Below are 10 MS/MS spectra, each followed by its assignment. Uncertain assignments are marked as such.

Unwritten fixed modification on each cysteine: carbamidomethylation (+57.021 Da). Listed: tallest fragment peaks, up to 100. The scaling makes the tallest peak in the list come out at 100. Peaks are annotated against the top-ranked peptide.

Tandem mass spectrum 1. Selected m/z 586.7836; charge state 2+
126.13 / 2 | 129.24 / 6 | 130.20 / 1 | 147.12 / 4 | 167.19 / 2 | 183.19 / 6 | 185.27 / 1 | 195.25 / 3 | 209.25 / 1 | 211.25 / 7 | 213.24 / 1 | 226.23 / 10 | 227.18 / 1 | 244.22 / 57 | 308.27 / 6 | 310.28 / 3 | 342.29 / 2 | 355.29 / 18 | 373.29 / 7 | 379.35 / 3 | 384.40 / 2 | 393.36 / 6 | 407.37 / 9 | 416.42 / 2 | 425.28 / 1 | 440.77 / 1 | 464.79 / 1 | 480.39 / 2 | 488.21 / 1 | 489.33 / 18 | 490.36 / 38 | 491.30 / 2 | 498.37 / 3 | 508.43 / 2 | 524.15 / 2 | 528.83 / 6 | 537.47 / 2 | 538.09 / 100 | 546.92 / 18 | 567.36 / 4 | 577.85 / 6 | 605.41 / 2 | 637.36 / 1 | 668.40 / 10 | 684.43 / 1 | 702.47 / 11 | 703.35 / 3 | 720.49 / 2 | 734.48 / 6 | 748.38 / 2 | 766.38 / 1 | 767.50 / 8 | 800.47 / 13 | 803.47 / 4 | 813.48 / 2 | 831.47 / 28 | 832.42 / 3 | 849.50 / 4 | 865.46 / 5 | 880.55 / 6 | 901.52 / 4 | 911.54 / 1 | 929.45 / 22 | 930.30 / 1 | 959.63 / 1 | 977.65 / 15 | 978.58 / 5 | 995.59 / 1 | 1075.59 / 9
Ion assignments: 538.09 -> parent-H3PO4++, 244.22 -> y2, 831.47 -> y6 or b7-H3PO4, 929.45 -> b7, 226.23 -> y2-H2O, 668.40 -> b6-H3PO4, 407.37 -> y3, 577.85 -> parent-H2O++, 129.24 -> y1-H2O, 147.12 -> y1, 901.52 -> a7, 605.41 -> y5-H3PO4, 930.30 -> b7 isotope
Best candidate: LLDKS(+79.97)EYPK, 0.99

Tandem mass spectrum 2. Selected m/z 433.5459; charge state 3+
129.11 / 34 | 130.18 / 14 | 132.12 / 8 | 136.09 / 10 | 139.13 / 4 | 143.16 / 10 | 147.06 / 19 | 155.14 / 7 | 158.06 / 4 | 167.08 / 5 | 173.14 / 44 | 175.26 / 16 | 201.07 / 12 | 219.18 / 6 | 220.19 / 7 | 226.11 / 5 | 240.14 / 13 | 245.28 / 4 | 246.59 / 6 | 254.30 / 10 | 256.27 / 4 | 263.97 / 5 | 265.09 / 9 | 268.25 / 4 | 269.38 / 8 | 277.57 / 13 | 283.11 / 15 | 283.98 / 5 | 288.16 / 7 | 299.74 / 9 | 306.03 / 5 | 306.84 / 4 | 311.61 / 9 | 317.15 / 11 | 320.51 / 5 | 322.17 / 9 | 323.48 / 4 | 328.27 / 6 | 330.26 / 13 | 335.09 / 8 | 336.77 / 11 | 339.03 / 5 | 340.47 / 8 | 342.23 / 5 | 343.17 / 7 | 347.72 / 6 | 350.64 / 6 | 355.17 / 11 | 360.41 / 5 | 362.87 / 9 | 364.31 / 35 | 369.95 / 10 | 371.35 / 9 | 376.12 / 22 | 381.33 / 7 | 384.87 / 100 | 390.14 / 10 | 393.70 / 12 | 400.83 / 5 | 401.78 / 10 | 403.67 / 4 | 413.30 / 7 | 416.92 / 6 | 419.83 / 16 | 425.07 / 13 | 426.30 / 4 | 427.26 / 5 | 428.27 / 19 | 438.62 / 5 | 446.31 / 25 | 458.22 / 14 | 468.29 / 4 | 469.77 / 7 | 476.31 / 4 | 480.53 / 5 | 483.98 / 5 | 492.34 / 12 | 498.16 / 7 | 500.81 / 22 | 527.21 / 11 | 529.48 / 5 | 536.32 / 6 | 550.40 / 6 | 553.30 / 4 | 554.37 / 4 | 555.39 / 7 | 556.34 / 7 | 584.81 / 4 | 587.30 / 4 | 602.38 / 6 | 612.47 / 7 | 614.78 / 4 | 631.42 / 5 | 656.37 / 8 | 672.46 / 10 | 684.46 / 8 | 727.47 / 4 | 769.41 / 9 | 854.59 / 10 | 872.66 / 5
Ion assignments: 173.14 -> a2, 129.11 -> y1-H2O, 446.31 -> y4, 500.81 -> y9-H3PO4++, 147.06 -> y1, 458.22 -> b4, 201.07 -> b2, 527.21 -> b9++, 317.15 -> y3, 587.30 -> b5
Best candidate: SLKEES(+79.97)VEAVK, 0.99

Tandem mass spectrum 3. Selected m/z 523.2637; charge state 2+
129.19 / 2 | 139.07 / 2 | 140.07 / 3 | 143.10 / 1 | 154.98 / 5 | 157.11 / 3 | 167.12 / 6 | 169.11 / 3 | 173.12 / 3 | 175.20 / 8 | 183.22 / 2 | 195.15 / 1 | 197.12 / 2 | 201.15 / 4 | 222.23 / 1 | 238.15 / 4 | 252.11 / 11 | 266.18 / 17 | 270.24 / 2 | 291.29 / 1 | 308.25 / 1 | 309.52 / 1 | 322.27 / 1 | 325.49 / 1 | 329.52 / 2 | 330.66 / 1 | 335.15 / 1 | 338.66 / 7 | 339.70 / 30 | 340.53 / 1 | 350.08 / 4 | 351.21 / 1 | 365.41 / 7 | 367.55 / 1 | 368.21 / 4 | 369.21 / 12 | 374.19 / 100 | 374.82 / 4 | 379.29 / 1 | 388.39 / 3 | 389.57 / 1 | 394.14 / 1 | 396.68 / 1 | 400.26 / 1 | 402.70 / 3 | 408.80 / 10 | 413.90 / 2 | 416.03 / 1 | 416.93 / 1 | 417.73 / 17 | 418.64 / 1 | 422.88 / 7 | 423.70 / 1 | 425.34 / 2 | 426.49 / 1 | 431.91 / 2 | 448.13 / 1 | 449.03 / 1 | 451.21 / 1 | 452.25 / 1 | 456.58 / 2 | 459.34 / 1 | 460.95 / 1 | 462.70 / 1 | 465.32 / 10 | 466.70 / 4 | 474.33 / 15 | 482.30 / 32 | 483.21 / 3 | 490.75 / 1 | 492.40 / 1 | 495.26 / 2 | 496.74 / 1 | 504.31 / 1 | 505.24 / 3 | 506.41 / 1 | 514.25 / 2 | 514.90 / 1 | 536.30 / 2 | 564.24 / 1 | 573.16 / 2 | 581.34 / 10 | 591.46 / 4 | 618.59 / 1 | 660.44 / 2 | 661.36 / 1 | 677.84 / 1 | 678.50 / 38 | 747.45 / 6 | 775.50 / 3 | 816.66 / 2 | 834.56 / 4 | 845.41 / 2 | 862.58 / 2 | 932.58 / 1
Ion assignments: 374.19 -> y6-H3PO4++, 417.73 -> y7-H3PO4++, 474.33 -> parent-H3PO4++, 175.20 -> y1, 747.45 -> y6-H3PO4, 201.15 -> b2, 834.56 -> y7-H3PO4, 505.24 -> y3, 157.11 -> y1-H2O, 173.12 -> a2, 506.41 -> y3 isotope
Best candidate: ISAIRS(+79.97)YR, 0.90; alternatively IS(+79.97)AIRSYR, 0.10
These differ only in where the modification sits.

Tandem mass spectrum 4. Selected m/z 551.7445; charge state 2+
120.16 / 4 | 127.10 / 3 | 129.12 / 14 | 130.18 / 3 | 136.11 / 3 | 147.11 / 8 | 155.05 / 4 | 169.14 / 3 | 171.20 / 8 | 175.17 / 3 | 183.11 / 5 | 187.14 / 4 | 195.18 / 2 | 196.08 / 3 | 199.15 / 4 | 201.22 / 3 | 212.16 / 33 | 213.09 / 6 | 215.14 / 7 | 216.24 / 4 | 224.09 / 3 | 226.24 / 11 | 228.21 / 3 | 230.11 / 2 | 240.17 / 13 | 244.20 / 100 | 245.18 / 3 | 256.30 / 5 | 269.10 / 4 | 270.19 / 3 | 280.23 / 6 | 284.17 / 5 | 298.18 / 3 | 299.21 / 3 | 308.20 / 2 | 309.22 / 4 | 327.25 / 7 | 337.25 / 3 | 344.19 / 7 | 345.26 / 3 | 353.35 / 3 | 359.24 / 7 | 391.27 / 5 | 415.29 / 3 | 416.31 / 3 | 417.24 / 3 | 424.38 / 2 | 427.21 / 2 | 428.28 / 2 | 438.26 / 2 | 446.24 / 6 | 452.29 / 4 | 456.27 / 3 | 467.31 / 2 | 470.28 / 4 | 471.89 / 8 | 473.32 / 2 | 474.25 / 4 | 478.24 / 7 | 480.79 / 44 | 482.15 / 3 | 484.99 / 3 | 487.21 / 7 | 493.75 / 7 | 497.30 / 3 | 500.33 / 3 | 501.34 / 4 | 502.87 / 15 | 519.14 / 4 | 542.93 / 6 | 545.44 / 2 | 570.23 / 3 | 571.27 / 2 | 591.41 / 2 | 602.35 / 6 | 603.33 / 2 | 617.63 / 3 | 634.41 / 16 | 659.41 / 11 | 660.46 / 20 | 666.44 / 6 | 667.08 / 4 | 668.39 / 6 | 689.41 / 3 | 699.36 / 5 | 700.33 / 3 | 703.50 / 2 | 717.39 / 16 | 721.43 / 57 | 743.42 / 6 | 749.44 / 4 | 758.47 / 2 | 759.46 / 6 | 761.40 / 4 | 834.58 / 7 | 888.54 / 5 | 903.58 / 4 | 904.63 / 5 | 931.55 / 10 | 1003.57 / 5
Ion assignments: 244.20 -> y2, 721.43 -> y6, 634.41 -> y5, 502.87 -> parent-H3PO4++, 129.12 -> y1-H2O, 226.24 -> y2-H2O, 147.11 -> y1, 171.20 -> b2-H3PO4, 834.58 -> y7, 487.21 -> y4, 359.24 -> y3, 284.17 -> b3-H3PO4, 269.10 -> b2, 120.16 -> imm. F, 903.58 -> y8-H3PO4, 761.40 -> b7-H3PO4, 470.28 -> y4-NH3
Best candidate: TS(+79.97)LSFQDPK, 0.90; alternatively T(+79.97)SLSFQDPK, 0.10
These differ only in where the modification sits.

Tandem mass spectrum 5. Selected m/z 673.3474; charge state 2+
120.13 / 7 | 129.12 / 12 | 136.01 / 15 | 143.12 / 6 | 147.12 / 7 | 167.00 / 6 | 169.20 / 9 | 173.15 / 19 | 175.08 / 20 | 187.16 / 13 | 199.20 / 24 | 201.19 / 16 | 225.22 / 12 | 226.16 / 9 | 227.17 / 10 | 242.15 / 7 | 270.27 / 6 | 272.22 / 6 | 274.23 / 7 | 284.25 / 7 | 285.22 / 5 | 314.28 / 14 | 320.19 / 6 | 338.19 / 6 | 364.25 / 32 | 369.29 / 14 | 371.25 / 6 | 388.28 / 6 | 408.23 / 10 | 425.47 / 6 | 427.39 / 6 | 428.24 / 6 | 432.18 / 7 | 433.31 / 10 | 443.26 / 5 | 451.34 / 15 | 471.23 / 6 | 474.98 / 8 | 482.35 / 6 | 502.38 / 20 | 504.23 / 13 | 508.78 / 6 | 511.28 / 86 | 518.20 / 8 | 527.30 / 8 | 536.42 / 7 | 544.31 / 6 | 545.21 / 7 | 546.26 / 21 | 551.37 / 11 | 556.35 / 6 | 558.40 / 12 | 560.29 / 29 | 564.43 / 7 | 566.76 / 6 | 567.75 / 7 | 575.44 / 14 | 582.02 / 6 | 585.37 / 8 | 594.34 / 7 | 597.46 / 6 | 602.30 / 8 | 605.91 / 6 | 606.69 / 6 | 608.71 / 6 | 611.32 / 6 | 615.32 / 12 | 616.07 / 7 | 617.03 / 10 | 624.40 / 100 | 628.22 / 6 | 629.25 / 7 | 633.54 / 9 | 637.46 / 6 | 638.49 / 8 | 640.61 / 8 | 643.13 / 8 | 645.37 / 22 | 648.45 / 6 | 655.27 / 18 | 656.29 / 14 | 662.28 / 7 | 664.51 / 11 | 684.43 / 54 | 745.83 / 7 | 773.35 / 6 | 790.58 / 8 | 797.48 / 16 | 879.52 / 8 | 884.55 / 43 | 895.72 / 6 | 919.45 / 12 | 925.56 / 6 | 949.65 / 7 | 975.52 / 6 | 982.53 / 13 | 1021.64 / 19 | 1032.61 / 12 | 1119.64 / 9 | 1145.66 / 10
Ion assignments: 624.40 -> parent-H3PO4++, 511.28 -> y9-H3PO4++, 684.43 -> y6-H3PO4, 884.55 -> y8-H3PO4, 364.25 -> b3, 560.29 -> y9++, 199.20 -> a2, 546.26 -> b5-H2O, 175.08 -> y1, 1021.64 -> y9-H3PO4, 797.48 -> y7-H3PO4, 451.34 -> b4, 982.53 -> y8, 504.23 -> y4, 664.51 -> parent-H2O++, 433.31 -> b4-H2O, 227.17 -> b2, 617.03 -> y10++, 1119.64 -> y9, 564.43 -> b5, 536.42 -> a5
Best candidate: LIHSLPT(+79.97)SLER, 0.85; alternatively LIHSLPTS(+79.97)LER, 0.10
These differ only in where the modification sits.

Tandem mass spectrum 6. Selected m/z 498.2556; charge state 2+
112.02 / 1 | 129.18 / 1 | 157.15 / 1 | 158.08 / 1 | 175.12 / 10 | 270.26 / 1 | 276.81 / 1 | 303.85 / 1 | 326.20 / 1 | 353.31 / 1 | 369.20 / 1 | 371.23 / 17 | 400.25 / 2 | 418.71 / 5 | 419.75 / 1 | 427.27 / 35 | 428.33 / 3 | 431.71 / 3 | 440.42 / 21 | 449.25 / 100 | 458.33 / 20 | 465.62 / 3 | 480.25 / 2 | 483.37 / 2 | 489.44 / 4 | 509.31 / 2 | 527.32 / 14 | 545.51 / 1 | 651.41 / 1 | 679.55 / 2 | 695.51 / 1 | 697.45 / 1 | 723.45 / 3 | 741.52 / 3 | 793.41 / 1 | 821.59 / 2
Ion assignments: 449.25 -> parent-H3PO4++, 440.42 -> y4-H3PO4 or b4-H2O, 458.33 -> b4, 371.23 -> y3, 527.32 -> b5-H3PO4, 175.12 -> y1, 489.44 -> parent-H2O++, 723.45 -> b7-H3PO4, 741.52 -> y7-H3PO4
Best candidate: RLSTS(+79.97)PVR, 0.85; alternatively RLST(+79.97)SPVR, 0.10
These differ only in where the modification sits.

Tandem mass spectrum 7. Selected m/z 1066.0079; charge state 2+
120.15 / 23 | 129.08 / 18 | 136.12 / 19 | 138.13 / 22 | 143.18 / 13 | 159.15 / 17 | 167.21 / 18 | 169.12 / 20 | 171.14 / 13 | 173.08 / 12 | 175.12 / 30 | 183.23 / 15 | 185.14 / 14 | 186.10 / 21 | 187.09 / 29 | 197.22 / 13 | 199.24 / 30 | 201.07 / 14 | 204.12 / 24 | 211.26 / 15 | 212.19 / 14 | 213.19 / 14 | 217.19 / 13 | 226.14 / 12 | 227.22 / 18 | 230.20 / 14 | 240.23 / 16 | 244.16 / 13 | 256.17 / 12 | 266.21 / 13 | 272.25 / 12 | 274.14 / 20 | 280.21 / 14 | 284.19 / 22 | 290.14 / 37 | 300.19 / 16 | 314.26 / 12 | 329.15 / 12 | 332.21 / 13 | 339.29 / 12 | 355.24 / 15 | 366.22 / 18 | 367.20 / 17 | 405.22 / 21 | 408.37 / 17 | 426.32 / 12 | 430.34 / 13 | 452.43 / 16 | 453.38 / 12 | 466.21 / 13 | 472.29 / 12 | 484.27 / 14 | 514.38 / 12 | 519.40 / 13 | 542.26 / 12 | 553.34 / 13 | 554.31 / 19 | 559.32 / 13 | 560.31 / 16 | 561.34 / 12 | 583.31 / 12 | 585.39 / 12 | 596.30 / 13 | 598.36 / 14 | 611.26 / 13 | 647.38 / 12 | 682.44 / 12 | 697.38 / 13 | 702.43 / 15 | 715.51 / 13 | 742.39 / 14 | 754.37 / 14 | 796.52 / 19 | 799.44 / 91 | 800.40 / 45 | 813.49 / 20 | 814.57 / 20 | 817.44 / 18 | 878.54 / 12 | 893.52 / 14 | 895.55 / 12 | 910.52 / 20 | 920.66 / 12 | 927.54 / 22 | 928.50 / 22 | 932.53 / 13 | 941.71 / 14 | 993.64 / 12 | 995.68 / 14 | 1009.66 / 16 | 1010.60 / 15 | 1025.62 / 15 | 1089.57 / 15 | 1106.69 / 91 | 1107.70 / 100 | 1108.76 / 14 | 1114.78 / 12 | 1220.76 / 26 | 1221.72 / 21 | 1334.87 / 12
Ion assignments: 799.44 -> y7, 1106.69 -> y10, 800.40 -> y7 isotope, 290.14 -> y2, 175.12 -> y1, 187.09 -> b2, 1220.76 -> y11, 120.15 -> imm. F, 927.54 -> b9-H3PO4, 1221.72 -> y11 isotope, 405.22 -> y3, 169.12 -> b2-H2O, 813.49 -> b8-H3PO4, 159.15 -> a2, 1009.66 -> y9, 300.19 -> b3, 1089.57 -> y10-NH3, 702.43 -> y6, 893.52 -> b8-H2O, 553.34 -> b6-H3PO4, 466.21 -> b5-H3PO4, 272.25 -> a3
Best candidate: GELS(+79.97)PSFLNPPLPPSIDDR, 0.75; alternatively GELSPS(+79.97)FLNPPLPPSIDDR, 0.25
These differ only in where the modification sits.

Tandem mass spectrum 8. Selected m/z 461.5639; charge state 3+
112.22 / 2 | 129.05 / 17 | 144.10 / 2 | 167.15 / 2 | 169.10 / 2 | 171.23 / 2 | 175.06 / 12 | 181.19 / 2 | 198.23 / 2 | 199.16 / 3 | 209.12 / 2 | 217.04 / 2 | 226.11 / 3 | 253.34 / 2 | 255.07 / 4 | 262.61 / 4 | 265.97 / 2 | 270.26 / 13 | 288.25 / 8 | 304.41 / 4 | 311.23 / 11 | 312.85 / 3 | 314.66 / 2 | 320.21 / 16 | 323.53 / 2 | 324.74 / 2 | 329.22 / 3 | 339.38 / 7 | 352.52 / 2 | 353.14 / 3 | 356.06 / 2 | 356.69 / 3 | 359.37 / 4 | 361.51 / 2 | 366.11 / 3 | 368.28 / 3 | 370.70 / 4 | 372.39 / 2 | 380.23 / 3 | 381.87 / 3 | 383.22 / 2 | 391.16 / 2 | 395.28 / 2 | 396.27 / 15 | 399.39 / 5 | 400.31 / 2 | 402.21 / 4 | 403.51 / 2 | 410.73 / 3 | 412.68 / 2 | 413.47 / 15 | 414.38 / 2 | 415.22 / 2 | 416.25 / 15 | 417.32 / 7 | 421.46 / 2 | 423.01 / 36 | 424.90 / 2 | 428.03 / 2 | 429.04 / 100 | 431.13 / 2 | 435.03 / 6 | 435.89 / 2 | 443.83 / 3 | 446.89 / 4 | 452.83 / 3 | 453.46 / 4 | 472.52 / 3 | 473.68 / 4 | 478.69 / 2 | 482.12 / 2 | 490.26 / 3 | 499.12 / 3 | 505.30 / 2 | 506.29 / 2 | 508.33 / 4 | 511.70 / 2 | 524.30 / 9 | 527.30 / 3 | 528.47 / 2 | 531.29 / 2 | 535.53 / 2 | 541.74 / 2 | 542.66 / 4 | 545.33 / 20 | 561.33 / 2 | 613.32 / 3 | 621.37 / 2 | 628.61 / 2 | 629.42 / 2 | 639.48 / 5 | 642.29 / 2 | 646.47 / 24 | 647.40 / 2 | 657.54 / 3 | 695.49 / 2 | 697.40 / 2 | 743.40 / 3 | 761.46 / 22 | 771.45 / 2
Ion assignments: 429.04 -> parent-H3PO4+++, 646.47 -> y5, 761.46 -> y6, 545.33 -> y4, 320.21 -> b6-H3PO4++, 396.27 -> b4-H3PO4, 416.25 -> y3, 270.26 -> b2, 175.06 -> y1, 524.30 -> b5-H3PO4, 288.25 -> y2, 639.48 -> b6-H3PO4, 370.70 -> b7-H3PO4++, 508.33 -> y9-H3PO4++, 527.30 -> y4-H2O, 647.40 -> y5 isotope
Best candidate: RLS(+79.97)GKDTEQIR, 0.99

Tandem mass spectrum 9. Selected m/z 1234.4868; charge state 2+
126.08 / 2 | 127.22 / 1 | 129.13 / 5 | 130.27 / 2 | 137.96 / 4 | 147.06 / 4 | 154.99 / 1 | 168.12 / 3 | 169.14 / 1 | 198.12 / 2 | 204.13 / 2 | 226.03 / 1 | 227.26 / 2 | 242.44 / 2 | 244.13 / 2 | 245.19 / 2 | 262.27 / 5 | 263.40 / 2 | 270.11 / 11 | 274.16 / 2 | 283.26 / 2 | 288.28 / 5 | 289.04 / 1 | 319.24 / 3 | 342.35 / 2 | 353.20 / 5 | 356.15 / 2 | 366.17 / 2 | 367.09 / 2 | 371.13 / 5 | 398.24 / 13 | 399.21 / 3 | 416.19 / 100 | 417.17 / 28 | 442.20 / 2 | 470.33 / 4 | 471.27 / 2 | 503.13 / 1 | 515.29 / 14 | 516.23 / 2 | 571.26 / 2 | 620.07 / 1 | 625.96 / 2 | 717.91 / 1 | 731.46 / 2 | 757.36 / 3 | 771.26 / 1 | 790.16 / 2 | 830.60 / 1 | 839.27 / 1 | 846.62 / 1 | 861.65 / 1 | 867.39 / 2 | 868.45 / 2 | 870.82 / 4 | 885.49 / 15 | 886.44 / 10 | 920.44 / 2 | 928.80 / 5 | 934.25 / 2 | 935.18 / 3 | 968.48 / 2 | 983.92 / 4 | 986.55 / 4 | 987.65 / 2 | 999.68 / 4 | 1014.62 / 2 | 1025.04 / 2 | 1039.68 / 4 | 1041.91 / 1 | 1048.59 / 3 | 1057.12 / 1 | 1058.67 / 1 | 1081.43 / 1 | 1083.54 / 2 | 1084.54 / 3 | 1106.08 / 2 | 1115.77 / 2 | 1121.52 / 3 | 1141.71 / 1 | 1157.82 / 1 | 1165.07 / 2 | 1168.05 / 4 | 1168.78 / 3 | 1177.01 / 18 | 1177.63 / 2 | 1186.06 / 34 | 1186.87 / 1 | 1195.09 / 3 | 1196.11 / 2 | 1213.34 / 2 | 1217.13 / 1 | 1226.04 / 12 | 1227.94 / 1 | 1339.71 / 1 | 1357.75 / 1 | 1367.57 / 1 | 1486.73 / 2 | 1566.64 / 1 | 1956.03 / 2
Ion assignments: 416.19 -> y4, 417.17 -> y4 isotope, 885.49 -> y9, 515.29 -> y5, 398.24 -> y4-H2O, 886.44 -> y9 isotope, 262.27 -> y2, 129.13 -> y1-H2O, 986.55 -> y10, 147.06 -> y1, 319.24 -> y3, 356.15 -> b3-H2O, 731.46 -> y7, 1083.54 -> b9-H3PO4, 244.13 -> y2-H2O, 968.48 -> y10-H2O, 516.23 -> y5 isotope, 987.65 -> y10 isotope
Best candidate: EEDEPEERS(+79.97)GDETPGSEVPGDK, 0.55; alternatively EEDEPEERSGDET(+79.97)PGSEVPGDK, 0.40
These differ only in where the modification sits.

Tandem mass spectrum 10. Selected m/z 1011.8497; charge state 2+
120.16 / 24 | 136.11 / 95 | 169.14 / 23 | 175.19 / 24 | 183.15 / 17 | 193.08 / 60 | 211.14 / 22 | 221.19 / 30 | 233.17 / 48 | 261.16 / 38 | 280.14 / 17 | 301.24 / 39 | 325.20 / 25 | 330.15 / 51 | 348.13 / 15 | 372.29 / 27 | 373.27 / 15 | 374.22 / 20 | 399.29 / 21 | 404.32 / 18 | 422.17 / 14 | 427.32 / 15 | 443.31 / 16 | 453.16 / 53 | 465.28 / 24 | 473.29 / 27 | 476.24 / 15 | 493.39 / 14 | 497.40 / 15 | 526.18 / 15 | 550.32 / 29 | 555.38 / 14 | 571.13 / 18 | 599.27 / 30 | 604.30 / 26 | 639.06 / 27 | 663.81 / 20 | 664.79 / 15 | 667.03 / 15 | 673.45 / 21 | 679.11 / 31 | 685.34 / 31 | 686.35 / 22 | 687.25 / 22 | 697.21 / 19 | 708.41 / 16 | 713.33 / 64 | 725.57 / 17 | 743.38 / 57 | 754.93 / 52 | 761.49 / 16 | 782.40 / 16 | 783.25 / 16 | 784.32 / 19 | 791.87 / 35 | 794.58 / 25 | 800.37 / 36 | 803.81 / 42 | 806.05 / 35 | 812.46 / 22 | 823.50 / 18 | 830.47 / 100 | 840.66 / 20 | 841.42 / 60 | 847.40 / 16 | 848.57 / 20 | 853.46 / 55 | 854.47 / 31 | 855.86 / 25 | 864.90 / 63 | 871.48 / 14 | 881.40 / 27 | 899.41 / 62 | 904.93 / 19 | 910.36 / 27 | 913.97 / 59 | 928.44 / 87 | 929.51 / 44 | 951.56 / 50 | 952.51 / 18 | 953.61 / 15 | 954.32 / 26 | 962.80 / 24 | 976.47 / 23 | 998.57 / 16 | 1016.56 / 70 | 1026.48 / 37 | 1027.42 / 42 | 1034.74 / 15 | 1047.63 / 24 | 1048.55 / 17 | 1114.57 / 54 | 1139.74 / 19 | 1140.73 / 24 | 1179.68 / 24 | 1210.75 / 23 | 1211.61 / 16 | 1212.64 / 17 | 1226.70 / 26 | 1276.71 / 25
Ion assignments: 136.11 -> imm. Y, 928.44 -> y10-H3PO4, 713.33 -> b6-H3PO4, 899.41 -> b8-H3PO4, 841.42 -> y9-H3PO4, 193.08 -> a2, 1114.57 -> y12-H3PO4, 453.16 -> b4-H3PO4, 929.51 -> y10-H3PO4 isotope, 1027.42 -> y11-H3PO4, 301.24 -> y3-H3PO4, 1026.48 -> y10, 800.37 -> b7-H3PO4, 221.19 -> b2, 550.32 -> b5-H3PO4, 372.29 -> y4-H3PO4, 473.29 -> y5-H3PO4, 175.19 -> y1, 399.29 -> y3, 697.21 -> y7-H3PO4, 784.32 -> y8-H3PO4, 571.13 -> y5
Best candidate: GYYS(+79.97)PYSVSGSGS(+79.97)TAGS(+79.97)R, 0.40; alternatively GYYS(+79.97)PYSVSGS(+79.97)GSTAGS(+79.97)R, 0.25; alternatively GYYS(+79.97)PYSVS(+79.97)GSGSTAGS(+79.97)R, 0.20; alternatively GYYS(+79.97)PYSVSGSGS(+79.97)T(+79.97)AGSR, 0.05
These differ only in where the modification sits.

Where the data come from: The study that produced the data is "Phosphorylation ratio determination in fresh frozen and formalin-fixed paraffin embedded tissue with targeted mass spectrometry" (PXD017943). In terms of species, the sample is from Homo sapiens. The study tests whether targeted parallel reaction monitoring (PRM) can determine phosphorylation ratios of selected phosphosites (AHNAK, CAMK2D, EIF4B, EGFR) in formalin-fixed paraffin-embedded (FFPE) tissue as well as in fresh frozen (FF) tissue. Normal brain and glioblastoma tissues were processed in parallel as FF and FFPE, with stable isotope labelled peptide spikes and repeated processing and injections to assess reproducibility. Instrument for these spectra: Orbitrap Fusion Lumos. MS2 resolution: low (0.5 m/z tolerance).